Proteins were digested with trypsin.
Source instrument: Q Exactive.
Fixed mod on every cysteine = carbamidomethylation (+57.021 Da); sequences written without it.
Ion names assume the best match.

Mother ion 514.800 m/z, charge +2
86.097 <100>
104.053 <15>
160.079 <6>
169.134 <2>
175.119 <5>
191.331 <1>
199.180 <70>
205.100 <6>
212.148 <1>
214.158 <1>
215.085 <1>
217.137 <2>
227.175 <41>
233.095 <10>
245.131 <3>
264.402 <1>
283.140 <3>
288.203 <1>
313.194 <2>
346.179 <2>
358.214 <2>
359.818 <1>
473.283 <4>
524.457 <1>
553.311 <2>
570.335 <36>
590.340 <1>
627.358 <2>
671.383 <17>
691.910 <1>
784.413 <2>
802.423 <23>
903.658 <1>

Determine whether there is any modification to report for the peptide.
No modifications to list.

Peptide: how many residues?
It has 9 residues.

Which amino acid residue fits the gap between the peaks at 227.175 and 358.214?
With a residue mass of 131.040, methionine (M) matches the gap of 131.039.

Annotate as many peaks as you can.
y1 +R at 175.119; y2 +I at 288.203; y4 +GQ at 473.283; y5 +P at 570.335; y6 +T at 671.383; y7 +M at 802.423; b2 +LL at 227.175; b3 +M at 358.214; y5-NH3 at 553.311; y7-H2O at 784.413; a2 at 199.180; internal MT-CO at 205.100; internal MT-H2O at 215.085; internal LM-CO at 217.137; internal MT at 233.095; internal LM at 245.131; internal PGQ at 283.140; internal LMT at 346.179; imm L/I at 86.097; imm M at 104.053

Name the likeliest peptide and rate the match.
1. LLMTPGQIR (confident)

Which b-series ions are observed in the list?
b2 and b3.

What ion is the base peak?
m/z 86.097 represents imm L/I, namely the immonium ion of leucine or isoleucine.

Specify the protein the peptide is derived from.
Uncharacterized protein (CHLREDRAFT_94580, A0ABF7PHH5), residues 114 to 122.

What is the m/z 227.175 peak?
The ion at m/z 227.175 is b2, corresponding to the first 2 residues (LL), charge 1+.